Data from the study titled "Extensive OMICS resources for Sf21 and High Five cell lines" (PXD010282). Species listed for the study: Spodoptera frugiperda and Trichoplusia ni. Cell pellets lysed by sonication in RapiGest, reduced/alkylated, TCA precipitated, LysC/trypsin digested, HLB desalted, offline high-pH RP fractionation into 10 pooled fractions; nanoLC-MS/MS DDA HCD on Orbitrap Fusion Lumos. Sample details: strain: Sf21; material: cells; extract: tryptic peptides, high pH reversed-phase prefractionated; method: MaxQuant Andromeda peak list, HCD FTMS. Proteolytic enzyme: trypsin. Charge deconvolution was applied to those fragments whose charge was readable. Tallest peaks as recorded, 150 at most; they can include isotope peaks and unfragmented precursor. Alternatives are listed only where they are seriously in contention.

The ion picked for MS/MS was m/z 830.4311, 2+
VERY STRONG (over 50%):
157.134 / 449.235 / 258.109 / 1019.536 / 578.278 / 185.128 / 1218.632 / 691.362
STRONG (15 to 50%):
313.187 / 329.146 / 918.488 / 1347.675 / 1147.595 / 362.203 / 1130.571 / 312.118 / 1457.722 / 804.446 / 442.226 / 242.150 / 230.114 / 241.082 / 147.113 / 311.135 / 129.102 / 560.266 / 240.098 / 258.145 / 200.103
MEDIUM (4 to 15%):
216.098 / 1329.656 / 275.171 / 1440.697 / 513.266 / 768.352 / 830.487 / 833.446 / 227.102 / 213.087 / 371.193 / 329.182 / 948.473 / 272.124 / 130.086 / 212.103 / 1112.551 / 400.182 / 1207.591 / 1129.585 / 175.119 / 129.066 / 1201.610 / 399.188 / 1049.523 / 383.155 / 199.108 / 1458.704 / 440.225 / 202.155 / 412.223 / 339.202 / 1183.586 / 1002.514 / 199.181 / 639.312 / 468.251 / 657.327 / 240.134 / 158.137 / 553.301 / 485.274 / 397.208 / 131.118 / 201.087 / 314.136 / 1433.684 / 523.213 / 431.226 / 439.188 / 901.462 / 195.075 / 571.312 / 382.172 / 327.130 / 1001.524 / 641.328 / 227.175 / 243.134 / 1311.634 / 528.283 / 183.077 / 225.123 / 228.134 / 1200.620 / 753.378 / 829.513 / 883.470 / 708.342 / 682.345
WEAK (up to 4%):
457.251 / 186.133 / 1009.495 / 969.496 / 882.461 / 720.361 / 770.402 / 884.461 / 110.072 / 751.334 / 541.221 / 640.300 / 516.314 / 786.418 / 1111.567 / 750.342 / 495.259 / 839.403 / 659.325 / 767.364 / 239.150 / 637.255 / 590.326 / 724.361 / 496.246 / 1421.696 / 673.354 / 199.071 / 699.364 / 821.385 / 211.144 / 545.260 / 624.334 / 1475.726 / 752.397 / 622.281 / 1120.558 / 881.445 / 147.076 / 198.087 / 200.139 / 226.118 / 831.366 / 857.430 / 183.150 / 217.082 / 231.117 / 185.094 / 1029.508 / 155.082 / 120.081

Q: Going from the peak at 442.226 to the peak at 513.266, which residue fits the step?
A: The separation is 71.040, consistent with alanine (A) at residue mass 71.037.

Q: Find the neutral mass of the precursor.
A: 1658.848 Da [(m/z − 1.00728) × 2].

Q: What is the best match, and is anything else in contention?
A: ALQEAQTNLLESSQK
Estimated probability: 0.99
Next best: none

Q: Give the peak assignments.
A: 129.102 (y1-H2O); 130.086 (y1-NH3); 147.113 (y1); 157.134 (a2); 158.137 (a2 13C); 183.077 (int EA-H2O); 185.128 (b2); 186.133 (b2 13C); 198.087 (int TN-H2O); 199.071 (int ES-H2O); 199.181 (int LL-CO); 200.103 (int AQ); 200.139 (int NL-CO); 201.087 (int EA); 212.103 (int QT-H2O); 216.098 (int TN); 217.082 (int ES); 225.123 (int LE-H2O); 227.175 (int LL); 228.134 (int NL); 230.114 (int QT); 231.117 (int QT 13C); 240.098 (int QE-H2O); 242.150 (int LQ); 243.134 (int LE); 258.109 (int QE); 258.145 (y2-NH3); 275.171 (y2); 311.135 (int QEA-H2O); 313.187 (b3); 329.146 (int QEA); 329.182 (int TNL); 362.203 (y3); 371.193 (int LQE); 431.226 (y4-H2O); 442.226 (b4); 449.235 (y4); 485.274 (a5); 495.259 (b5-H2O); 513.266 (b5); 560.266 (y5-H2O); 578.278 (y5); 641.328 (b6); 673.354 (y6-H2O); 691.362 (y6); 724.361 (b7-H2O); 804.446 (y7); 901.462 (y8-NH3); 918.488 (y8); 969.496 (b9); 1001.524 (y9-H2O); 1002.514 (y9-NH3); 1019.536 (y9); 1129.585 (y10-H2O); 1130.571 (y10-NH3); 1147.595 (y10); 1200.620 (y11-H2O); 1201.610 (y11-NH3); 1218.632 (y11); 1329.656 (y12-H2O); 1347.675 (y12); 1457.722 (y13-H2O); 1458.704 (y13-NH3); 1475.726 (y13)

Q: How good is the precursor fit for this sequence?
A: The error is +0.1 ppm, given a calculated m/z of 830.4310.

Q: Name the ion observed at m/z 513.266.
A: m/z 513.266 corresponds to b5, i.e. the first 5 residues (ALQEA), charge 1+.

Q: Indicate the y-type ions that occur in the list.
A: y1, y2, y3, y4, y5, y6, y7, y8, y9, y10, y11, y12 and y13.